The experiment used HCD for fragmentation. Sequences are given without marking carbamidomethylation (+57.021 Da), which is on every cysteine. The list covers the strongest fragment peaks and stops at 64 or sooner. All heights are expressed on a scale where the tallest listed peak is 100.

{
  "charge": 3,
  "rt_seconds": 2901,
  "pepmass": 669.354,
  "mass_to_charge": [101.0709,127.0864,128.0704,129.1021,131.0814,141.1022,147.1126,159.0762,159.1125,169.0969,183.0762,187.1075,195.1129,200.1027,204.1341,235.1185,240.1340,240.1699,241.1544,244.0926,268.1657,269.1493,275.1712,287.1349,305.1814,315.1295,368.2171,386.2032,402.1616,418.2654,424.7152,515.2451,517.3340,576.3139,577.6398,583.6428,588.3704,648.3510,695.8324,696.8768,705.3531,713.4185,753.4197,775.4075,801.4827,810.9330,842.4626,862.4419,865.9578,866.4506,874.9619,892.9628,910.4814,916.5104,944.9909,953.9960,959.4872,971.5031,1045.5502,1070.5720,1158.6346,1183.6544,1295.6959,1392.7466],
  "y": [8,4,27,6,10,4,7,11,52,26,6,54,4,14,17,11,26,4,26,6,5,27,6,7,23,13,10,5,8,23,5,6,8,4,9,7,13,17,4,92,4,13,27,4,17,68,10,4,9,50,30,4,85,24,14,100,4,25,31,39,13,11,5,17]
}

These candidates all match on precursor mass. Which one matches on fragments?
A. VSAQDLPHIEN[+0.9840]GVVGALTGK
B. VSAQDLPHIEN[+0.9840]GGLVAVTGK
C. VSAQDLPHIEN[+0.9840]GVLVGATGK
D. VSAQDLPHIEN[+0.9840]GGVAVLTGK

Choice D (VSAQDLPHIEN[+0.9840]GGVAVLTGK). b and y ions matched to peaks: 20 for A, 19 for B, 19 for C and 22 for D.

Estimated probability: 99%
Peak annotations: 101.0709 Q immonium | 129.1021 y(1)-18 | 131.0814 internal SA-28 | 147.1126 y(1) | 159.0762 internal SA | 159.1125 a(2) | 169.0969 b(2)-18 | 187.1075 b(2) | 200.1027 internal AQ | 204.1341 y(2) | 235.1185 internal PH | 240.1340 b(3)-18 | 244.0926 internal QD | 287.1349 internal SAQ | 305.1814 y(3) | 315.1295 internal AQD | 386.2032 b(4) | 402.1616 internal SAQD | 418.2654 y(4) | 424.7152 b(8)^2+ | 517.3340 y(5) | 583.6428 y(17)^3+ | 588.3704 y(6) | 648.3510 y(13)^2+ | 696.8768 y(14)^2+ | 753.4197 y(15)^2+ | 801.4827 y(9) | 810.9330 y(16)^2+ | 865.9578 y(17)-18^2+ | 866.4506 y(17)-17^2+ | 874.9619 y(17)^2+ | 892.9628 b(18)-18^2+ | 910.4814 y(18)^2+ | 916.5104 y(10) | 944.9909 y(19)-18^2+ | 953.9960 y(19)^2+ | 1045.5502 y(11) | 1158.6346 y(12) | 1295.6959 y(13) | 1392.7466 y(14)